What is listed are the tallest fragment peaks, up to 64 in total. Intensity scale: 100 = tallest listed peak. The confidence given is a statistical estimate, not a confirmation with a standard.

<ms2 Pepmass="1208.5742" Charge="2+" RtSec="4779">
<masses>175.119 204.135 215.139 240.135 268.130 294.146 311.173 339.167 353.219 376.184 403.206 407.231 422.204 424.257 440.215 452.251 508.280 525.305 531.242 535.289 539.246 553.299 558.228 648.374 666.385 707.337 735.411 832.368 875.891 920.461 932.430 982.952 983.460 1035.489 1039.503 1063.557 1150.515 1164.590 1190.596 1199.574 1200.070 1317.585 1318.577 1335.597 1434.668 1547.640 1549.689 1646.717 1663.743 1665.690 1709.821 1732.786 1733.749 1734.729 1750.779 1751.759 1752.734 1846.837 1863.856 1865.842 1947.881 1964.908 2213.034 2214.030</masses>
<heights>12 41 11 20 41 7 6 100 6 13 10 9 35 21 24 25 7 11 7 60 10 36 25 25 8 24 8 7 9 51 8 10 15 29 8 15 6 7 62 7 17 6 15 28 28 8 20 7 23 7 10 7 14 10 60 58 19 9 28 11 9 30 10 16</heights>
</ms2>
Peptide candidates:
* D[Dehydrated]GLALTLSNDVQGDDGRPAYGDGK | 85%
* something unlisted | 15%
Elemental formula: C101H158N30O39
Theoretical neutral mass: 2415.1302 Da
Explained intensity: 73%
Bond coverage: 16 of 23
Precursor neutral mass: 2415.134 Da
Residues the ladder does not order: D1-L3, Q12-G13, G16-R17, P18-A19, G21-D22, G23-K24
Fragment matches: 204.135 -> y2, 376.184 -> y4, 539.246 -> y5, 707.337 -> y7, 920.461 -> y9, 1035.489 -> y10, 1150.515 -> y11, 1335.597 -> y13, 1434.668 -> y14, 1549.689 -> y15, 1663.743 -> y16, 832.368 -> y16^2, 1750.779 -> y17, 875.891 -> y17^2, 1863.856 -> y18, 932.430 -> y18^2, 1964.908 -> y19, 982.952 -> y19^2, 1039.503 -> y20^2, 268.130 -> b3, 339.167 -> b4, 452.251 -> b5, 553.299 -> b6, 666.385 -> b7, 1709.821 -> b17, 2213.034 -> b22, 1317.585 -> y13-H2O, 1318.577 -> y13-NH3, 1646.717 -> y16-NH3, 1733.749 -> y17-NH3, 1846.837 -> y18-NH3, 1947.881 -> y19-NH3, 535.289 -> b6-H2O, 648.374 -> b7-H2O, 735.411 -> b8-H2O, 240.135 -> a3, 311.173 -> a4, 424.257 -> a5, 525.305 -> a6, 1199.574 -> parent-H2O^2, 1200.070 -> parent-NH3^2, 215.139 -> internal LT, 983.460 -> y19^2+i, 2214.030 -> b22+i

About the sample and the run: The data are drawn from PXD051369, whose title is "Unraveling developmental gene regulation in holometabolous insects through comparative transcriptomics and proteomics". Organism(s): Bombyx mori. Recorded for this sample: material: whole animal; time: pupa, day 3 post-pupation; stage: pupa. Digested with trypsin. Acquisition: HCD on Orbitrap Exploris 480.